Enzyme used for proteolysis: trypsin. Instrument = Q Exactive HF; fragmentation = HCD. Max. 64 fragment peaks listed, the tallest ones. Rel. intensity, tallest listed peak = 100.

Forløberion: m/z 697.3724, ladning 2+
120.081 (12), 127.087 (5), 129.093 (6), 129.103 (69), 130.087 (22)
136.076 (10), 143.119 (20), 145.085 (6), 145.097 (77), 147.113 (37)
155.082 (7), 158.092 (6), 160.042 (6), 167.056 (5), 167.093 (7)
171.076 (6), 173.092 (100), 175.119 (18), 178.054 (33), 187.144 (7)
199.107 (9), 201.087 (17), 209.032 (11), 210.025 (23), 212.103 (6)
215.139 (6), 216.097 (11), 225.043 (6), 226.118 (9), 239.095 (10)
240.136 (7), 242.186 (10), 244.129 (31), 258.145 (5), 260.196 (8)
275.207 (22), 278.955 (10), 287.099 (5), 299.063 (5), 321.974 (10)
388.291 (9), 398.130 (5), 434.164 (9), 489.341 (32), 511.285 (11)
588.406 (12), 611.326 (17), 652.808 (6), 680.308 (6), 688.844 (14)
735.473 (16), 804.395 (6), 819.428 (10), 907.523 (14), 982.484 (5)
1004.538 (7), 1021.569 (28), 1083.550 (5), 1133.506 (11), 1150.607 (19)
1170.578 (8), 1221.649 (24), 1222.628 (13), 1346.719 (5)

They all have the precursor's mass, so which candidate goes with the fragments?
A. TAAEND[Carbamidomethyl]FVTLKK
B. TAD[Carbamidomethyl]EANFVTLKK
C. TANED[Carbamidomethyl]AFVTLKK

Choose A, TAAEND[Carbamidomethyl]FVTLKK.

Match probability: 0.90
What each peak is: y1 = 147.11, y2 = 275.21, y3 = 388.29, y4 = 489.34, y5 = 588.41, y6 = 735.47, y7 = 907.52, y8 = 1021.57, y8++ = 511.29, y9 = 1150.61, y10 = 1221.65, y10++ = 611.33, b2 = 173.09, b3 = 244.13, y1-H2O = 129.10, y1-NH3 = 130.09, y8-NH3 = 1004.54, b2-H2O = 155.08, b3-H2O = 226.12, a2 = 145.10, internal TL-CO = 187.14, internal AE = 201.09, internal TL = 215.14, internal LK = 242.19, internal ND[Carbamidomethyl] = 287.10, internal ND[Carbamidomethyl]F = 434.16, Imm-F = 120.08